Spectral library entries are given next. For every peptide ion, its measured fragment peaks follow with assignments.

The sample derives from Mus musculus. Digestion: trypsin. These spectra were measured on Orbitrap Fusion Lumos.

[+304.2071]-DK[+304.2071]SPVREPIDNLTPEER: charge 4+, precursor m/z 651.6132
> [136.076,6]
> [149.227,5]
> [175.119,43] <y1>
> [227.103,11]
> [230.170,15]
> [233.180,10]
> [269.124,6]
> [304.162,46] <y2>
> [305.215,14] <whole tag>
> [319.193,6]
> [320.225,16]
> [323.224,9]
> [388.289,5]
> [420.241,10] <b1>
> [451.320,18]
> [474.285,8] <b7^3>
> [513.231,11] <y4-NH3>
> [530.257,28] <y4>
> [568.351,6] <b5^2>
> [601.906,8]
> [603.849,5]
> [631.304,11] <y5>
> [634.378,6]
> [643.414,15]
> [735.425,8]
> [744.389,6] <y6>
> [814.770,12]
> [824.431,6]
> [825.101,5]
> [858.431,57] <y7>
> [897.000,8]
> [898.053,6]
> [939.577,11] <b3>
> [960.536,7]
> [973.460,10] <y8>
> [988.068,5]
> [1070.575,6]
> [1077.563,8]
> [1078.562,19]
> [1081.572,13]
> [1109.579,5]
> [1183.600,13] <y10>
> [1236.691,18]
> [1238.697,100]
> [1274.771,6] <b6-NH3>
> [1302.219,70] <parent^2>
> [1403.814,11] <b7-NH3>
> [1435.766,5]
> [1746.007,35] <b10>
> [1860.049,11] <b11>
> [1945.132,6] <a12>
> [1953.118,25]
> [1973.141,5] <b12>
> [2028.057,5]
> [2030.159,8]
> [2074.167,7] <b13>
> [2145.148,5]
> [2184.202,5] <y16>
> [2265.137,6]
> [2282.154,15]
> [2372.236,6]
> [2426.296,9]
> [2443.297,53]
> [2586.424,5]
ID confidence: 0.99

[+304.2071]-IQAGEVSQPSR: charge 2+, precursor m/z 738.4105
> [158.092,4] <y1-NH3>
> [175.118,15] <y1>
> [230.169,34]
> [232.175,3]
> [245.123,4] <y2-NH3>
> [264.166,6]
> [299.170,4]
> [305.213,34] <whole tag>
> [342.176,25] <y3-NH3>
> [348.256,8]
> [359.202,22] <y3>
> [362.234,25]
> [377.250,7]
> [379.702,3]
> [390.302,18] <a1>
> [418.297,44] <b1>
> [447.324,8]
> [451.318,14]
> [475.318,37]
> [485.234,3]
> [487.261,5] <y4>
> [491.276,8]
> [493.329,7]
> [509.315,11]
> [546.355,17] <b2>
> [550.385,6]
> [574.292,9] <y5>
> [617.393,9] <b3>
> [621.424,8]
> [643.335,9]
> [661.345,15]
> [673.360,18] <y6>
> [674.415,7] <b4>
> [678.438,3]
> [692.424,5]
> [717.048,3]
> [717.387,9]
> [720.465,9]
> [800.377,5]
> [803.454,20] <b5>
> [859.423,14] <y8>
> [895.500,4]
> [902.522,11] <b6>
> [928.460,4]
> [930.460,23] <y9>
> [971.546,5] <b7-H2O>
> [989.554,8] <b7>
> [1040.508,7] <y10-H2O>
> [1058.518,42] <y10>
> [1089.628,3]
> [1099.601,7] <b8-H2O>
> [1117.612,12] <b8>
> [1171.600,8]
> [1228.624,3]
> [1243.641,6]
> [1246.644,20]
> [1297.652,8]
> [1300.665,7]
> [1314.672,46]
> [1315.674,100]
> [1343.663,5]
> [1346.673,9]
> [1393.834,10]
> [1457.795,10]
ID confidence: 0.99

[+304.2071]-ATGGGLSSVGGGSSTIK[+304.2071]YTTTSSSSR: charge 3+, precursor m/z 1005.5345
> [175.118,2] <y1>
> [230.169,9]
> [305.213,4] <whole tag>
> [348.254,1] <a1>
> [376.250,10] <b1>
> [418.297,4]
> [436.212,1] <y4>
> [477.297,4] <b2>
> [489.334,3]
> [523.244,4] <y5>
> [534.318,2] <b3>
> [560.371,2]
> [591.339,2] <b4>
> [624.290,2] <y6>
> [648.361,6] <b5>
> [675.397,7]
> [725.339,4] <y7>
> [733.452,2] <a6>
> [761.444,6] <b6>
> [774.465,5]
> [826.385,6] <y8>
> [830.466,1] <b7-H2O>
> [848.476,3] <b7>
> [917.497,4] <b8-H2O>
> [935.507,4] <b8>
> [942.493,1]
> [962.494,1] <y16^2>
> [962.995,3] <y16^2 iso1>
> [989.448,8] <y9>
> [995.862,2]
> [999.537,2]
> [1016.566,2] <b9-H2O>
> [1034.575,4] <b9>
> [1084.556,2]
> [1091.596,3] <b10>
> [1095.604,3]
> [1127.575,2] <y20^2>
> [1146.130,2]
> [1184.610,1]
> [1241.640,3]
> [1265.622,1]
> [1420.723,3] <b25^2>
> [1429.729,20]
> [1435.721,1]
> [1534.835,1] <y11>
> [1824.883,2]
> [1867.965,1]
> [1923.978,2] <y16>
> [1981.000,5] <y17>
> [2026.137,2] <b17>
> [2255.144,3]
> [2539.288,4]
> [2640.332,6]
> [2711.373,4]
> [2786.422,8]
> [2815.433,4]
> [2823.432,2] <b25-NH3>
> [2828.443,2]
> [2841.444,15]
> [2859.458,100]
> [2887.442,4]
> [2971.549,5]
> [2979.556,2]
> [2997.564,9]
ID confidence: 0.99

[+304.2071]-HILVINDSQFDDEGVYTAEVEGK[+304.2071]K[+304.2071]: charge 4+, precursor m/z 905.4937
> [120.081,5] <immonium F>
> [136.076,6] <immonium Y>
> [213.160,4] <int(LV)>
> [216.097,5] <int(SQ)>
> [221.640,5] <b1^2>
> [230.077,7] <int(ND)>
> [230.170,6]
> [302.099,4] <int(DEG)>
> [305.214,11] <whole tag>
> [320.726,5]
> [334.746,4]
> [343.162,4] <int(IND)>
> [383.759,4]
> [388.289,4]
> [414.278,8] <a1>
> [417.124,4] <int(DDEG)>
> [434.257,5]
> [442.274,53] <b1>
> [451.320,20] <y1>
> [488.282,5]
> [527.361,7] <a2>
> [533.325,4]
> [555.356,63] <b2>
> [555.837,10]
> [668.441,100] <b3>
> [739.518,13] <a4>
> [767.510,99] <b4>
> [782.518,4]
> [851.444,5] <b12^2>
> [867.010,5]
> [880.595,26] <b5>
> [935.980,4]
> [940.646,28] <y3>
> [944.976,4]
> [993.509,6]
> [994.638,11] <b6>
> [1003.586,4]
> [1069.685,25] <y4>
> [1074.572,4] <y14^2>
> [1075.072,10] <y14^2 iso1>
> [1109.659,7] <b7>
> [1137.668,4]
> [1168.757,16] <y5>
> [1178.686,12] <b8-H2O>
> [1196.700,13] <b8>
> [1206.587,7]
> [1208.696,5]
> [1213.726,5]
> [1277.633,6]
> [1297.797,18] <y6>
> [1309.745,4]
> [1324.749,10] <b9>
> [1368.835,19] <y7>
> [1375.691,4]
> [1469.881,21] <y8>
> [1471.812,6] <b10>
> [1632.946,35] <y9>
> [1650.803,5]
> [1652.816,9]
> [1789.033,10] <y11>
> [1809.948,69]
> [1918.078,4] <y12>
> [2033.102,5] <y13>
> [2295.200,6] <y15>
ID confidence: 0.99